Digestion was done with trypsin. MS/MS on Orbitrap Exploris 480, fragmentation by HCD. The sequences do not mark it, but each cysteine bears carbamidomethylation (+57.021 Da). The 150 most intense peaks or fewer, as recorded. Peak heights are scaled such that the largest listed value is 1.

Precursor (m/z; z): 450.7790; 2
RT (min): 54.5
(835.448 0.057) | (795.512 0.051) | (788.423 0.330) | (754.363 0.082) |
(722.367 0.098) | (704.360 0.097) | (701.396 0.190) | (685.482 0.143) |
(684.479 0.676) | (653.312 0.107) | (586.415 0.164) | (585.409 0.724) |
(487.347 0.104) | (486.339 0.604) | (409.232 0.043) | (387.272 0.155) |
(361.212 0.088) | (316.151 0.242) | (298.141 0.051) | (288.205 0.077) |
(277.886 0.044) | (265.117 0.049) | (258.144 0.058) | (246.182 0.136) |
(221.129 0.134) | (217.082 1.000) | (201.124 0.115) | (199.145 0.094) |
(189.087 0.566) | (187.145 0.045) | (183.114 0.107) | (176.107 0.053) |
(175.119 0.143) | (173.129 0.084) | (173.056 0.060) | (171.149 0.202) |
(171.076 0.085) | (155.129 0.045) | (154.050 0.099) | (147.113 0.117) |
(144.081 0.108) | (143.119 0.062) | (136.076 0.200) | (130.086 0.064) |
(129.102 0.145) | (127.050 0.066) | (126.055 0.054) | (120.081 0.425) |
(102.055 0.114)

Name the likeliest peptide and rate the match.
SEVVVVIR
Confidence: firm, 99%
Runners-up: none in contention

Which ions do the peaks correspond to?
175.119 is y_1; 288.205 is y_2; 387.272 is y_3; 486.339 is y_4; 585.409 is y_5; 684.479 is y_6; 217.082 is b_2; 316.151 is b_3; 795.512 is y_7-H2O; 298.141 is b_3-H2O; 189.087 is a_2; 171.149 is internal-VV-CO; 199.145 is internal-VV; 102.055 is immonium E; 586.415 is y_5 13C; 685.482 is y_6 13C

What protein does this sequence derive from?
Eukaryotic translation initiation factor 2 subunit 1 (RvY_10668-1, A0A1D1VDK2, Ramazzottius varieornatus), residues 67 to 74 (shared; other genes: 1).